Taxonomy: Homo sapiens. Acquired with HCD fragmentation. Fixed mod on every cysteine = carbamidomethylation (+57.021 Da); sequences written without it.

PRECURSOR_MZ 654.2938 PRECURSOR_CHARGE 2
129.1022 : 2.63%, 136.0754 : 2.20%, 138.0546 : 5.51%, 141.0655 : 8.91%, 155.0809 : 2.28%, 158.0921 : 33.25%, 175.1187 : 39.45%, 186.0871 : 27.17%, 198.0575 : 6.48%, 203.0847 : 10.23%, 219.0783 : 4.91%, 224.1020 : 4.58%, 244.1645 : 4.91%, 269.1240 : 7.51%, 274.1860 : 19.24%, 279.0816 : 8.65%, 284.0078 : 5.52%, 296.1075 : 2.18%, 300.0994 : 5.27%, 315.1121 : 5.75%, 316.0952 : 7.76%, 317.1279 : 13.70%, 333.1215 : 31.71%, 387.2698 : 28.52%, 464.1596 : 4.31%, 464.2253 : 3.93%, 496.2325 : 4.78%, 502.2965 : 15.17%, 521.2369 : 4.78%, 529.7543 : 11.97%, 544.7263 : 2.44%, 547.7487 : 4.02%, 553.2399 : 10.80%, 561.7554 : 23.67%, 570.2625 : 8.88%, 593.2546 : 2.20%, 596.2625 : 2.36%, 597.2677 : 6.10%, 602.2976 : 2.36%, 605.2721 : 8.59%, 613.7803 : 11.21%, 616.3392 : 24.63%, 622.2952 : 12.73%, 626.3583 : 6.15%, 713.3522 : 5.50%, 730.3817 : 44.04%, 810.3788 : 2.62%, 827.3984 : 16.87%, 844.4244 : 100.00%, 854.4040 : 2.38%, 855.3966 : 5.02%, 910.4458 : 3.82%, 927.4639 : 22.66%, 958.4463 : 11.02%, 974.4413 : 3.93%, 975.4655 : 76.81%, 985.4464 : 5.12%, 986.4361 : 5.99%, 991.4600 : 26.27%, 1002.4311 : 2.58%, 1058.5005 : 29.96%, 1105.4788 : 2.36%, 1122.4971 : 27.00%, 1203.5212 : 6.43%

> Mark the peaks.
- 158.0921: a_2
- 175.1187: y_1
- 186.0871: b_2
- 219.0783: AM(ox) internal
- 269.1240: b_3-CH4SO
- 274.1860: y_2
- 279.0816: M(ox)M internal
- 315.1121: b_3-H2O
- 316.0952: b_3-NH3
- 333.1215: b_3
- 387.2698: y_3
- 464.1596: b_4
- 502.2965: y_4
- 529.7543: y_9-CH4SO²⁺
- 553.2399: y_9-NH3²⁺
- 561.7554: y_9²⁺
- 597.2677: y_10²⁺
- 616.3392: y_5
- 622.2952: prec-CH4SO²⁺
- 713.3522: y_6-NH3
- 730.3817: y_6
- 827.3984: y_7-NH3
- 844.4244: y_7
- 958.4463: y_8-NH3
- 975.4655: y_8
- 1058.5005: y_9-CH4SO
- 1105.4788: y_9-NH3
- 1122.4971: y_9

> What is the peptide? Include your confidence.
#1 NAM(ox)MNNNDLVR, 0.95

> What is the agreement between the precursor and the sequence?
Since the calculated m/z is 654.2952, the error works out to -2.1 ppm.

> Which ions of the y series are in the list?
y1, y2, y3, y4, y5, y6, y7, y8, y9 and y10.